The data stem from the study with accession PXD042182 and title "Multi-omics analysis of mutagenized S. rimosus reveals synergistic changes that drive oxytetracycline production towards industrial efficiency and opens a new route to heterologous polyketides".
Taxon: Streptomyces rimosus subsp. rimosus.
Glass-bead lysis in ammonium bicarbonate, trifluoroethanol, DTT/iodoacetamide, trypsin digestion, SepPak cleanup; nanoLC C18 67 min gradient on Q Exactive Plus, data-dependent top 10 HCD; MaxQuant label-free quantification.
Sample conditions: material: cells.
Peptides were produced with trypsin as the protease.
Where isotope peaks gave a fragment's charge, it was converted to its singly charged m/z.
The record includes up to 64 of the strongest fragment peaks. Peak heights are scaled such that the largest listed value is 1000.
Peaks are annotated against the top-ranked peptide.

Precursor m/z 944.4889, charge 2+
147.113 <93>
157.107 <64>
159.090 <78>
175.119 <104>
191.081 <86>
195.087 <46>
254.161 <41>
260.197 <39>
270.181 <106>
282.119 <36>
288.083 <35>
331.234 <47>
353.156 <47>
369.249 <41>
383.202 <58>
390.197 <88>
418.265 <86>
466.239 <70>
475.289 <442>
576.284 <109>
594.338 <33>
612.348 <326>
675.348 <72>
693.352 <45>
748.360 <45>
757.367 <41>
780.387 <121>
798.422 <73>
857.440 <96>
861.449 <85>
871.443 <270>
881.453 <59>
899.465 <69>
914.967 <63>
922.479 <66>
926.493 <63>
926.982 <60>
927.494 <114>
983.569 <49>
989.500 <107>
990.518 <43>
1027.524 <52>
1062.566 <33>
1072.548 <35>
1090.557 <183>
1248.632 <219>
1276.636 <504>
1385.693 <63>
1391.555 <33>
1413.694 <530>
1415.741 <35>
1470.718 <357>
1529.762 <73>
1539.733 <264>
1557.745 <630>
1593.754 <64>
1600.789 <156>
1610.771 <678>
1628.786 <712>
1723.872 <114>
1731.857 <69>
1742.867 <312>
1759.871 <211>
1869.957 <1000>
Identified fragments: y1 = 147.113, y2 = 260.197, y3 = 331.234, y4 = 418.265, y5 = 475.289, y6 = 612.348, y7 = 798.422, y8 = 899.465, y9 = 1027.524, y15 = 1731.857, b2 = 254.161, b3 = 383.202, b6 = 748.360, b7 = 861.449, b8 = 989.500, b9 = 1090.557, b10 = 1276.636, b11 = 1413.694, b12 = 1470.718, b13 = 1557.745, b14 = 1628.786, b15++ = 871.443, y6-H2O = 594.338, y8-H2O = 881.453, y15-H2O++ = 857.440, b4-H2O = 466.239, b9-H2O = 1072.548, b13-H2O = 1539.733, b14-H2O = 1610.771, b15-H2O = 1723.872, a10 = 1248.632, a11 = 1385.693, a14 = 1600.789, int. HG = 195.087, int. HGS = 282.119, int. HGSA = 353.156, imm(W) = 159.090
Possible sequences: {"RPETTYIQTWHGSALK": "high, 99%"}
Modifications: none
Calculated monoisotopic mass: 1886.9639 Da
Matched intensity: 69%
Cleavages seen: 13 of 15
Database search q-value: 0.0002
From protein: CDP-glycerol:poly(Glycerophosphate) glycerophosphotransferase (tagF1, A0ABY3Z5T2)
Position in protein: 670-685
Neutral mass: 1886.963 Da
Stretches of unproven order: T4-Y6